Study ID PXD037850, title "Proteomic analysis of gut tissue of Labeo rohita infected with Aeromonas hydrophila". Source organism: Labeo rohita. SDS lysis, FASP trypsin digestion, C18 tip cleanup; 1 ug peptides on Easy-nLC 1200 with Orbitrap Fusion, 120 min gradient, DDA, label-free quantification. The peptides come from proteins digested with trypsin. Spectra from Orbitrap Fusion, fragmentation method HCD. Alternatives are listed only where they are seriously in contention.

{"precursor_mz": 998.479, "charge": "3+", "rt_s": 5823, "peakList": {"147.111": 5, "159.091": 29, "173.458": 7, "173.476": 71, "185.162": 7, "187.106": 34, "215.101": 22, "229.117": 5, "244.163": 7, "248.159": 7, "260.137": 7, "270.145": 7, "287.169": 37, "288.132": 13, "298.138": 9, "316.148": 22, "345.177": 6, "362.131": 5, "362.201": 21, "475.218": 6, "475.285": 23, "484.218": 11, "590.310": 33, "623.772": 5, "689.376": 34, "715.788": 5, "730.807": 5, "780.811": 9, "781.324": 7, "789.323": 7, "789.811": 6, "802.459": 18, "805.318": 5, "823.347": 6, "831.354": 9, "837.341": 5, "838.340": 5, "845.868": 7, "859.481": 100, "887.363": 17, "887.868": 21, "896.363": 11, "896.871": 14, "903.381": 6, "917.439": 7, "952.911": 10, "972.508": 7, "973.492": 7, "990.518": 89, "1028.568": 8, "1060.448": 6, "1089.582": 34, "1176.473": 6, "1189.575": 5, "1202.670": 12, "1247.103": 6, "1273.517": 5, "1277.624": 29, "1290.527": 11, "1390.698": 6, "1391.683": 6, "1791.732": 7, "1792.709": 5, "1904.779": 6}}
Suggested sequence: DVTWNSGALHYSDDTELVMGLVDLNTK (near certain)
Modified residues: none; Monoisotopic mass: 2992.4124 Da; Intensity explained: 67%; Backbone bonds with an ion: 16 of 26; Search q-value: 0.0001; Measured neutral mass: 2992.415 Da; Residues whose order the peaks leave open: D1-V2, W4-N5, S6-A8, L9-D14, T15-E16
Fragment annotation: 147.111 (y_1) | 159.091 (immonium W) | 187.106 (a_2) | 215.101 (b_2) | 229.117 (int DL) | 248.159 (y_2) | 260.137 (int TW-CO) | 288.132 (int TW) | 298.138 (b_3-H2O) | 316.148 (b_3) | 345.177 (y_3-NH3) | 362.201 (y_3) | 475.285 (y_4) | 484.218 (b_4-H2O) | 590.310 (y_5) | 689.376 (y_6) | 781.324 (b_14²⁺) | 802.459 (y_7) | 831.354 (b_8) | 859.481 (y_8) | 887.363 (b_16-H2O²⁺) | 887.868 (b_16-H2O²⁺+i) | 896.363 (b_16²⁺) | 896.871 (b_16²⁺+i) | 952.911 (b_17²⁺) | 972.508 (y_9-H2O) | 973.492 (y_9-NH3) | 990.518 (y_9) | 1089.582 (y_10) | 1189.575 (y_22²⁺) | 1202.670 (y_11) | 1791.732 (b_16)